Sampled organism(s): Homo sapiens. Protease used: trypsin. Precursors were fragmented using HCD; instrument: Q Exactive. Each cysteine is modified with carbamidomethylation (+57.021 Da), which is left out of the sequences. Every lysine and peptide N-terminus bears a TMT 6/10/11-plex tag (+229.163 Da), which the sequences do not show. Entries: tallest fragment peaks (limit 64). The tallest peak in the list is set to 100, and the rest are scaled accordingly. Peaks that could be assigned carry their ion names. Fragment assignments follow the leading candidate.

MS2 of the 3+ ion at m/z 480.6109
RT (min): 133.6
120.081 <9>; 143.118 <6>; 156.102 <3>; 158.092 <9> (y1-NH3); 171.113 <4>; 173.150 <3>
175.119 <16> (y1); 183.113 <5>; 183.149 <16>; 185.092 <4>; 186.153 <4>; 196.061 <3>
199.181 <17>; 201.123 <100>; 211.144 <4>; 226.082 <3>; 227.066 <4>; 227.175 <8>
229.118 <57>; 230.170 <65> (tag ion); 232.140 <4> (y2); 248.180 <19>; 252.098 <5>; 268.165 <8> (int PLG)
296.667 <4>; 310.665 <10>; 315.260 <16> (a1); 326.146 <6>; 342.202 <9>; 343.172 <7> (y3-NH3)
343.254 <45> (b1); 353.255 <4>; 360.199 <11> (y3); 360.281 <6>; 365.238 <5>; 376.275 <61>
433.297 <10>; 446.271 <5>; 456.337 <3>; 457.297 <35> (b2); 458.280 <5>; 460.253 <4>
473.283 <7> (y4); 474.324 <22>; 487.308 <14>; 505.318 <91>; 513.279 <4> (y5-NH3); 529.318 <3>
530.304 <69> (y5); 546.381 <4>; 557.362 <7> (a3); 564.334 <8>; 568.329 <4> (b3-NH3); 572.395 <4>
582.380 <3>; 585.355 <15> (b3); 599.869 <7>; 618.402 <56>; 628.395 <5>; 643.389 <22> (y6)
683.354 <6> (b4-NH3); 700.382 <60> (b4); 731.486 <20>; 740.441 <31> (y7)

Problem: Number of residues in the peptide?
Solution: The peptide has 11 residues.

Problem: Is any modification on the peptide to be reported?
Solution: No modifications to list.

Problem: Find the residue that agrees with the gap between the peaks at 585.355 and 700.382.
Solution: Gap: 115.027 | Match: aspartate (D) | Residue mass: 115.027

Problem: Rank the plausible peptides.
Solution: INQDPLGIQGR
Confidence in the match: confident, 99%
Could also be: -

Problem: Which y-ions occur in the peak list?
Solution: y1, y2, y3, y4, y5, y6 and y7.

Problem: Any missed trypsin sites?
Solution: None present.

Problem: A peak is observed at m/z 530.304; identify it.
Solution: m/z 530.304 corresponds to y5, i.e. the last 5 residues (GIQGR), charge 1+.

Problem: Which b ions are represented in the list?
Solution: b1, b2, b3 and b4.